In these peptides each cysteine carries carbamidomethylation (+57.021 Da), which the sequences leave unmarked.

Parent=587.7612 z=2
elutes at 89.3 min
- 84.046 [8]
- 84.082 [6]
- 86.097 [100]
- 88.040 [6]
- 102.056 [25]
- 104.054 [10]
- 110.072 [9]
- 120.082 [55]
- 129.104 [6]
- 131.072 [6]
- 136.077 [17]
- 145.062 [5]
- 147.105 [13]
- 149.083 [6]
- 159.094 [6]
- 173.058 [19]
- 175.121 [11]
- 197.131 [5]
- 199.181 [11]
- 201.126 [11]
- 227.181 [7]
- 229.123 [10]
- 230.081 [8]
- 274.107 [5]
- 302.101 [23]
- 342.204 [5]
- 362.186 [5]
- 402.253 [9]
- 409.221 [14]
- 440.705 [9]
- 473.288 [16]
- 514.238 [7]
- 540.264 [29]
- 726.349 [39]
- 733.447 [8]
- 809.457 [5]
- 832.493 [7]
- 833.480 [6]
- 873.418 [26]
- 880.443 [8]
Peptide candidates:
1) DGEFWMSFR, 99%
Theoretical neutral mass: 1173.4913 Da
Precursor error: +14.1 ppm
Matched intensity: 49%
Cleavages seen: 6 of 8
Observed mass: 1173.508 Da
Assigned peaks:
- 84.046 [8] = immonium E-18
- 84.082 [6] = ?
- 86.097 [100] = ?
- 88.040 [6] = a1
- 102.056 [25] = immonium E
- 104.054 [10] = immonium M
- 110.072 [9] = ?
- 120.082 [55] = immonium F
- 129.104 [6] = ?
- 131.072 [6] = ?
- 136.077 [17] = ?
- 145.062 [5] = a2
- 147.105 [13] = ?
- 149.083 [6] = ?
- 159.094 [6] = immonium W
- 173.058 [19] = b2
- 175.121 [11] = y1
- 197.131 [5] = ?
- 199.181 [11] = ?
- 201.126 [11] = ?
- 227.181 [7] = ?
- 229.123 [10] = ?
- 230.081 [8] = ?
- 274.107 [5] = a3
- 302.101 [23] = b3
- 342.204 [5] = ?
- 362.186 [5] = ?
- 402.253 [9] = ?
- 409.221 [14] = y3
- 440.705 [9] = ?
- 473.288 [16] = ?
- 514.238 [7] = ?
- 540.264 [29] = y4
- 726.349 [39] = y5
- 733.447 [8] = ?
- 809.457 [5] = ?
- 832.493 [7] = ?
- 833.480 [6] = ?
- 873.418 [26] = y6
- 880.443 [8] = ?

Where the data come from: The specimen is from Homo sapiens. Conditions of this sample: strain: HK-2; material: cells. Proteolysis: trypsin. Fragment spectra were generated by HCD and measured on Q Exactive.